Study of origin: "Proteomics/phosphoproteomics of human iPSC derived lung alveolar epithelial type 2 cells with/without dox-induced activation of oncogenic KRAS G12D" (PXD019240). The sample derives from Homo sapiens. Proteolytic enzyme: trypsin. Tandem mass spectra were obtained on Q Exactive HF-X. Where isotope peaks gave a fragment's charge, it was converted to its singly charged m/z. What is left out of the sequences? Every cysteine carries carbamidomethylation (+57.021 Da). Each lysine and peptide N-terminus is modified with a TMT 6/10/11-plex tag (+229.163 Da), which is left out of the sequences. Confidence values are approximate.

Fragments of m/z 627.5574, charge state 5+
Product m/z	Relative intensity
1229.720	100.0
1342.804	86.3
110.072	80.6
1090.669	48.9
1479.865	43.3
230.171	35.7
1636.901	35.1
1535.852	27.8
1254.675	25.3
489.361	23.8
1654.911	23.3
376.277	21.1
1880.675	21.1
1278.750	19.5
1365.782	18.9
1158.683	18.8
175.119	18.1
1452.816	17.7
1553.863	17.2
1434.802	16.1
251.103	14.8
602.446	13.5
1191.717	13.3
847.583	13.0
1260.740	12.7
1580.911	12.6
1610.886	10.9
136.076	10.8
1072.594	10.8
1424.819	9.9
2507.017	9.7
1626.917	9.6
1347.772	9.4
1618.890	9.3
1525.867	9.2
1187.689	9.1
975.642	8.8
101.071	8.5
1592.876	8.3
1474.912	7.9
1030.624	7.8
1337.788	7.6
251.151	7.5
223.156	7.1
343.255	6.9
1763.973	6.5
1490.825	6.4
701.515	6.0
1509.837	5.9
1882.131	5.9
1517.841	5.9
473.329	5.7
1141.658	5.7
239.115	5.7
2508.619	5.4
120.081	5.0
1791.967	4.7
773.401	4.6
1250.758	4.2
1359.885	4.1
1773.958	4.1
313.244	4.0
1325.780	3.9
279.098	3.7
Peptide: LFKQDTSSSTTHLAQQLKQER
Chance of being right: 99%
Next best: n/a
Mods: only the fixed ones; Calculated monoisotopic mass: 3132.7500 Da; From protein: Anillin (ANLN, Q9NQW6); Organism: Homo sapiens; Neutral mass: 3132.751 Da
Ions assigned: 101.071 -> immonium Q | 110.072 -> immonium H | 120.081 -> immonium F | 175.119 -> y1 | 223.156 -> internal HL-28 | 230.171 -> tag ion | 239.115 -> internal TH | 251.151 -> internal HL | 343.255 -> b1 | 847.583 -> b3 | 975.642 -> b4 | 1030.624 -> y6 | 1090.669 -> b5 | 1141.658 -> y7-17 | 1158.683 -> y7 | 1191.717 -> b6 | 1229.720 -> y8 | 1250.758 -> a7 | 1260.740 -> b7-18 | 1278.750 -> b7 | 1325.780 -> y9-17 | 1337.788 -> a8 | 1342.804 -> y9 | 1347.772 -> b8-18 | 1365.782 -> b8 | 1424.819 -> a9 | 1434.802 -> b9-18 | 1452.816 -> b9 | 1479.865 -> y10 | 1525.867 -> a10 | 1535.852 -> b10-18 | 1553.863 -> b10 | 1580.911 -> y11 | 1626.917 -> a11 | 1636.901 -> b11-18 | 1654.911 -> b11 | 1763.973 -> a12 | 1773.958 -> b12-18 | 1791.967 -> b12